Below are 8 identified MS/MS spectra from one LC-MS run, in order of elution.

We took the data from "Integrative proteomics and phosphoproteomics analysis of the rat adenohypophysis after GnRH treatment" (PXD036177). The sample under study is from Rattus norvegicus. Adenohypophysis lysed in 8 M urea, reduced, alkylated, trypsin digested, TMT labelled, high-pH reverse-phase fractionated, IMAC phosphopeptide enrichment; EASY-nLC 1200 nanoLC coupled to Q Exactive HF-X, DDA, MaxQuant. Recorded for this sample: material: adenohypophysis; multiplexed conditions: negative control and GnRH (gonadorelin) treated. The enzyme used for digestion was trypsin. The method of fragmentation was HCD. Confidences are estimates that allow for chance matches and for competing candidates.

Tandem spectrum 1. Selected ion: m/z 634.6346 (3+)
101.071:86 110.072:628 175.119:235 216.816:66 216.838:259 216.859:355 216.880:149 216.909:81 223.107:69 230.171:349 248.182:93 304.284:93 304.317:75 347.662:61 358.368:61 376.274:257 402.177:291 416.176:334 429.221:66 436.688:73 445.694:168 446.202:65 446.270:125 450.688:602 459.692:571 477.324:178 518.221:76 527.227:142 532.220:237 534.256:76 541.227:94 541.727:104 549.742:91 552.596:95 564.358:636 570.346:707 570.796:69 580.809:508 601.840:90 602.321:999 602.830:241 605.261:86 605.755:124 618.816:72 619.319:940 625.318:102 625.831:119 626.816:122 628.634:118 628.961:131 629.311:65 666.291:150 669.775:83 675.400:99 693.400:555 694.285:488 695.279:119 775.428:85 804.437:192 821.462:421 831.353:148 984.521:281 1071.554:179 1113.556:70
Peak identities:
| m/z | ion |
|---|---|
| 376.274 | y1 +K(tmt) |
| 477.324 | y2 +T |
| 564.358 | y3 +S |
| 693.400 | y4 +E |
| 821.462 | y5 +Q |
| 984.521 | y6 +Y |
| 1071.554 | y7 +S |
| 534.256 | b3 +(tmt)-C(cam)SG |
| 694.285 | b4 +C(cam) |
| 831.353 | b5 +H |
| 416.176 | b5++ |
| 459.692 | b6++ +S |
| 541.227 | b7++ +Y |
| 669.775 | b9++ +QE |
| 804.437 | y5-NH3 |
| 450.688 | b6-H2O++ |
| 532.220 | b7-H2O++ |
| 666.291 | a4 |
| 628.634 | p-H2O+++ |
| 628.961 | p-NH3+++ |
| 101.071 | immonium Q |
| 110.072 | immonium H |
| 230.171 | cleaved tag |
| 541.727 | b7++ iso1 |
Peptide: (tmt)-C(cam)SGC(cam)HSYQESTK(tmt) (0.99)

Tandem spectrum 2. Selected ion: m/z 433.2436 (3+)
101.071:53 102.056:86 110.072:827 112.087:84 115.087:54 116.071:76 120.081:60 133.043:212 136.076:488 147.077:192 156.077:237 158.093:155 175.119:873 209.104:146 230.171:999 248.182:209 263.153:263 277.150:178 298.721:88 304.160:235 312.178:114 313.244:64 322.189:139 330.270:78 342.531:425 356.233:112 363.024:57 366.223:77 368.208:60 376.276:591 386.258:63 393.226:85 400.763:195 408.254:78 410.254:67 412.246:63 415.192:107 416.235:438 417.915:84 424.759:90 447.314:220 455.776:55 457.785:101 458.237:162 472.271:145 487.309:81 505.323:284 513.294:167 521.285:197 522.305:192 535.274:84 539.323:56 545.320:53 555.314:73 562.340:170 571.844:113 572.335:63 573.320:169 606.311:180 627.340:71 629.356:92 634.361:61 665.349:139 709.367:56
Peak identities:
| m/z | ion |
|---|---|
| 376.276 | y1 +K(tmt) |
| 447.314 | y2 +A |
| 562.340 | y3 +D |
| 472.271 | b3 +(tmt)-NAG |
| 573.320 | b4 +T |
| 555.314 | b4-H2O |
| 136.076 | immonium Y |
| 230.171 | cleaved tag |
Peptide: (tmt)-NAGTYDAK(tmt) (0.98)

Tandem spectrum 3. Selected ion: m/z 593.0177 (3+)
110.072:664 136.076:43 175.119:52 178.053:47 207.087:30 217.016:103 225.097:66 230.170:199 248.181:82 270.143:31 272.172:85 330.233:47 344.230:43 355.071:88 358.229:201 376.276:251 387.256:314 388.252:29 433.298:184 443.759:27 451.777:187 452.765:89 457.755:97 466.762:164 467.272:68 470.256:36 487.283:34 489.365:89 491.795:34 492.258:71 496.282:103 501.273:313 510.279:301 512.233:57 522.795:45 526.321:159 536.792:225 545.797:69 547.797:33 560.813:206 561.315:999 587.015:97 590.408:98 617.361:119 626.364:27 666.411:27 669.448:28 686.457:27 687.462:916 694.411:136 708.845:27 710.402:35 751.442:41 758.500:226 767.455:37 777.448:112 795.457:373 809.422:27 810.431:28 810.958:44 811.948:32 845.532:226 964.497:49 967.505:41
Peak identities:
| m/z | ion |
|---|---|
| 376.276 | y1 +K(tmt) |
| 489.365 | y2 +I |
| 590.408 | y3 +T |
| 687.462 | y4 +P |
| 758.500 | y5 +A |
| 845.532 | y6 +S |
| 491.795 | y7++ +H |
| 626.364 | y10++ +PAT |
| 358.229 | b1 +(tmt)-Q |
| 526.321 | b3 +PA |
| 694.411 | b5 +PA |
| 795.457 | b6 +T |
| 466.762 | b7++ +H |
| 510.279 | b8++ +S |
| 545.797 | b9++ +A |
| 669.448 | y4-H2O |
| 617.361 | y10-H2O++ |
| 777.448 | b6-H2O |
| 457.755 | b7-H2O++ |
| 501.273 | b8-H2O++ |
| 536.792 | b9-H2O++ |
| 330.233 | a1 |
| 666.411 | a5 |
| 587.015 | p-H2O+++ |
| 207.087 | int. HS-H2O |
| 225.097 | int. HS |
| 270.143 | int. PAT |
| 110.072 | immonium H |
| 230.170 | cleaved tag |
Peptide: (tmt)-QPAPATHSAPTIK(tmt) (0.99)

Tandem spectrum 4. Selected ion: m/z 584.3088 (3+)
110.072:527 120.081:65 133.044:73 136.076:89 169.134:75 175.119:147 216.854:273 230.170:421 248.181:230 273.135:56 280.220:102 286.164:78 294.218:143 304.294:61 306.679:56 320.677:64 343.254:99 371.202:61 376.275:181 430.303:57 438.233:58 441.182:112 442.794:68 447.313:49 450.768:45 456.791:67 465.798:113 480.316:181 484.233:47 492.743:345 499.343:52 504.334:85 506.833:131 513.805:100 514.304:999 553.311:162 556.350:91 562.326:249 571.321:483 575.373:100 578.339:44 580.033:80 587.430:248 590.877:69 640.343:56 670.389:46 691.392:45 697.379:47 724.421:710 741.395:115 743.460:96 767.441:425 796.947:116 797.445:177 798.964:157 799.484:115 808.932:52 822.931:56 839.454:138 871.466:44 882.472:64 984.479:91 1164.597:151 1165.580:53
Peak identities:
| m/z | ion |
|---|---|
| 175.119 | y1 +R |
| 571.321 | y5 |
| 286.164 | y5++ |
| 670.389 | y6 +V |
| 767.441 | y7 +P |
| 882.472 | y8 +D |
| 343.254 | b1 +(tmt)-L |
| 480.316 | b2 +H |
| 640.343 | b3 +C(cam) |
| 320.677 | b3++ |
| 741.395 | b4 +T |
| 371.202 | b4++ |
| 984.479 | b6 +QD |
| 492.743 | b6++ |
| 553.311 | y5-H2O |
| 484.233 | b6-NH3++ |
| 110.072 | immonium H |
| 133.044 | immonium C(cam) |
| 230.170 | cleaved tag |
Peptide: (tmt)-LHC(cam)TQDPVPEAVR (0.99)

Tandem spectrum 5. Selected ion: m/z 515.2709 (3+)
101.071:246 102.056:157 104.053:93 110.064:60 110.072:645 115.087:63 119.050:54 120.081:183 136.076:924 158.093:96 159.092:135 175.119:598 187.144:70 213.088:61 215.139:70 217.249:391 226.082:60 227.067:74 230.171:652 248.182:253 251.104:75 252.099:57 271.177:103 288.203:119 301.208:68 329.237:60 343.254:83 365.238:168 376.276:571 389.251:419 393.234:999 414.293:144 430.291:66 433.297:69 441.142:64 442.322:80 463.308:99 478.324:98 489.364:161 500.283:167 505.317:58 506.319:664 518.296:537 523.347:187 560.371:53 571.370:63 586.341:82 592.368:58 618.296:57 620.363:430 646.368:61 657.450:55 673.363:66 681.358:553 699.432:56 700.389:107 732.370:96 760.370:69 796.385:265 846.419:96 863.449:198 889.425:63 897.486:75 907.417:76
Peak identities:
| m/z | ion |
|---|---|
| 175.119 | y1 +R |
| 288.203 | y2 +L |
| 389.251 | y3 +T |
| 518.296 | y4 +E |
| 681.358 | y5 +Y |
| 796.385 | y6 +D |
| 393.234 | b1 +(tmt)-Y |
| 506.319 | b2 +L |
| 620.363 | b3 +N |
| 863.449 | b5 +QD |
| 158.093 | y1-NH3 |
| 271.177 | y2-NH3 |
| 500.283 | y4-H2O |
| 907.417 | y7-NH3 |
| 846.419 | b5-NH3 |
| 365.238 | a1 |
| 478.324 | a2 |
| 592.368 | a3 |
| 187.144 | int. TL-CO |
| 215.139 | int. TL |
| 101.071 | immonium Q |
| 102.056 | immonium E |
| 136.076 | immonium Y |
| 230.171 | cleaved tag |
Peptide: (tmt)-YLNQDYETLR (0.99)

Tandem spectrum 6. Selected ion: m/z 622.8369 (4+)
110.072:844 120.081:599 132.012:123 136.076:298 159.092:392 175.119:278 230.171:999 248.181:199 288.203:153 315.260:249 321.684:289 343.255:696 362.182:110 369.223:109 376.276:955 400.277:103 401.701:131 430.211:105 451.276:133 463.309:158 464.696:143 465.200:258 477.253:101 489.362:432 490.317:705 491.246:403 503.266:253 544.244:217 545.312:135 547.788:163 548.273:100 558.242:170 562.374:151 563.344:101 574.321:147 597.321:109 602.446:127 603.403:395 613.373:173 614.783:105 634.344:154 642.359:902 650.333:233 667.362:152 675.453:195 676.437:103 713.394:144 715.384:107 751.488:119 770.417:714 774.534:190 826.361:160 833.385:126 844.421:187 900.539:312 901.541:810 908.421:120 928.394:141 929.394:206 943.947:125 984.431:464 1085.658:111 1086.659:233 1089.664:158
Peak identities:
| m/z | ion |
|---|---|
| 376.276 | y1 +K(tmt) |
| 489.362 | y2 +I |
| 602.446 | y3 +I |
| 833.385 | b7 |
| 908.421 | b13++ |
| 943.947 | b14++ +A |
| 503.266 | a3 |
| 136.076 | immonium Y |
| 230.171 | cleaved tag |
Peptide: (tmt)-EDGSGSAYDK(tmt)ESMAIIK(tmt) (0.90)

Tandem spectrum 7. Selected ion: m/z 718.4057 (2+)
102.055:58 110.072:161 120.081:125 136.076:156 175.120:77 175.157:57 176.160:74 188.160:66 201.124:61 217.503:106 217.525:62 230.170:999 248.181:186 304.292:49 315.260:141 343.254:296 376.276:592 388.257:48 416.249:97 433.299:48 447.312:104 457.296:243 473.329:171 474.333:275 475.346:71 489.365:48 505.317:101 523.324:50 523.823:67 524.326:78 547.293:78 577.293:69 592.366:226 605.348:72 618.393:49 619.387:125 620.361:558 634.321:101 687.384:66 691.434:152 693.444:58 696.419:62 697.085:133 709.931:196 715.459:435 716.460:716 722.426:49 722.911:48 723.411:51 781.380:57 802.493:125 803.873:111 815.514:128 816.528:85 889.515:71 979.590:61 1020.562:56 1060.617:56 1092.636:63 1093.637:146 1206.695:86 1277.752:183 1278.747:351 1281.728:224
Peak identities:
| m/z | ion |
|---|---|
| 376.276 | y1 +K(tmt) |
| 489.365 | y2 +L |
| 802.493 | y5 +PES |
| 889.515 | y6 +S |
| 1020.562 | y7 +M |
| 416.249 | b1 +(tmt)-W |
| 547.293 | b2 +M |
| 634.321 | b3 +S |
| 388.257 | a1 |
| 102.055 | immonium E |
| 230.170 | cleaved tag |
Peptide: (tmt)-WMSPESLK(tmt) (0.90)

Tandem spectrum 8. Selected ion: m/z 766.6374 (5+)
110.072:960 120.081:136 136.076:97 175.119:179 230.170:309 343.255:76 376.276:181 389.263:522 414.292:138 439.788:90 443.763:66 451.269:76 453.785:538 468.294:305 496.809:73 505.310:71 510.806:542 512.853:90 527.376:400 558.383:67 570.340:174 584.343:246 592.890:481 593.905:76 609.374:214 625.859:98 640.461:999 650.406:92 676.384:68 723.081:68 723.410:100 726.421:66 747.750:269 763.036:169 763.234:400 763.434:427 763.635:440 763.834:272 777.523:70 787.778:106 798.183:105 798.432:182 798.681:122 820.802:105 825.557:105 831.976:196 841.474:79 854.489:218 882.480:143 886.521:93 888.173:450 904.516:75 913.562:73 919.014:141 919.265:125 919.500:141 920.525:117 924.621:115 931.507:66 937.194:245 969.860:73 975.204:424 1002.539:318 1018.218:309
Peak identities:
| m/z | ion |
|---|---|
| 175.119 | y1 +R |
| 468.294 | y4 +PPV |
| 825.557 | y5 +K(tmt) |
| 924.621 | y6 +V |
| 592.890 | y8++ +FI |
| 650.406 | y9++ +D |
| 831.976 | y12++ +AYE |
| 1002.539 | y15++ +PED |
| 787.778 | y16+++ +K(tmt) |
| 820.802 | y17+++ +V |
| 854.489 | y18+++ +T |
| 888.173 | y19+++ +T |
| 937.194 | y20+++ +F |
| 975.204 | y21+++ +N |
| 1018.218 | y22+++ +E |
| 343.255 | b1 +(tmt)-I |
| 414.292 | b2 +A |
| 527.376 | b3 +I |
| 640.461 | b4 +L |
| 777.523 | b5 +H |
| 389.263 | b5++ |
| 453.785 | b6++ +E |
| 510.806 | b7++ +N |
| 584.343 | b8++ +F |
| 913.562 | b12++ |
| 609.374 | b12+++ |
| 723.081 | b15+++ +PED |
| 882.480 | b19+++ |
| 451.269 | y4-NH3 |
| 625.859 | b9-H2O++ |
| 676.384 | b10-H2O++ |
| 726.421 | b11-NH3++ |
| 763.036 | p-H2O^5 |
| 763.234 | p-NH3^5 |
| 558.383 | int. TVK(tmt) |
| 110.072 | immonium H |
| 120.081 | immonium F |
| 136.076 | immonium Y |
| 230.170 | cleaved tag |
| 723.410 | b15+++ iso1 |
| 763.434 | p-NH3^5 iso1 |
| 763.635 | p-NH3^5 iso2 |
| 763.834 | p-NH3^5 iso3 |
Peptide: (tmt)-IAILHENFTTVK(tmt)PEDAYEDFIVK(tmt)PPVR (0.99)